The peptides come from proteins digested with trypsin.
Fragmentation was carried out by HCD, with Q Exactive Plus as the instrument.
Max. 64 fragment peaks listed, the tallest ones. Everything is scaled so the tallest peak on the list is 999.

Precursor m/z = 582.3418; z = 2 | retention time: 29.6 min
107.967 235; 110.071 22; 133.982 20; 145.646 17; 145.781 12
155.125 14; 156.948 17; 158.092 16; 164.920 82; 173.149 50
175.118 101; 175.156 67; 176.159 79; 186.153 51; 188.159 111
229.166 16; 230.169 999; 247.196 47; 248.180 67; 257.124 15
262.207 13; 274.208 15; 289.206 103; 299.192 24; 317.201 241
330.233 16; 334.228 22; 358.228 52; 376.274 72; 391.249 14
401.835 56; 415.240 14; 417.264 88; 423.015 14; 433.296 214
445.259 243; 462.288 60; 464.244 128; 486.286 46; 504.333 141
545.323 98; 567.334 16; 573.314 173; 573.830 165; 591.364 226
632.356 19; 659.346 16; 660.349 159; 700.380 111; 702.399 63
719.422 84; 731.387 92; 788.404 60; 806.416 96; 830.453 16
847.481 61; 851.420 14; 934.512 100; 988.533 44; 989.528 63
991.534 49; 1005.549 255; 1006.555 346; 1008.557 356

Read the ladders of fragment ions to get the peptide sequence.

Given a precursor m/z of 582.3418 and a charge of 2+, the neutral mass equals 1162.669 Da.

Reading the y ions from the C-terminus, with water plus a proton (19.018) as the start:
y1 376.274: +357.256 = K(+229.16)
y2 433.296: +57.022 = G
y3 504.333: +71.037 = A
y4 591.364: +87.031 = S
y5 719.422: +128.058 = Q
y6 847.481: +128.059 = Q
The gap from the last y ion to the whole peptide (MH+) is 316.20, which corresponds to S with the terminal +229.16

Beginning at a proton (1.007), read the b ions from the N-terminus:
b1 317.201: +316.194 = S with the terminal +229.16
b2 445.259: +128.058 = Q
b3 573.314: +128.055 = Q
b4 660.349: +87.035 = S
b5 731.387: +71.038 = A
b6 788.404: +57.017 = G
From: last b ion; to: whole peptide (MH+ - H2O); difference: 357.26 = K(+229.16)

Calculated mass 1162.671 Da; matched peptide (+229.16)-SQQSAGK(+229.16).

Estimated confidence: near certain, 99%
Labelled peaks:
- tag ion, 230.169
- a1, 289.206
- b1, 317.201
- y1, 376.274
- y6-H2O++, 415.240
- a2, 417.264
- y2, 433.296
- b2, 445.259
- y3, 504.333
- a3, 545.323
- b3, 573.314
- prec-NH3++, 573.830
- y4, 591.364
- a4, 632.356
- b4, 660.349
- y5-NH3, 702.399
- y5, 719.422
- b5, 731.387
- b6, 788.404
- y6-NH3, 830.453
- y6, 847.481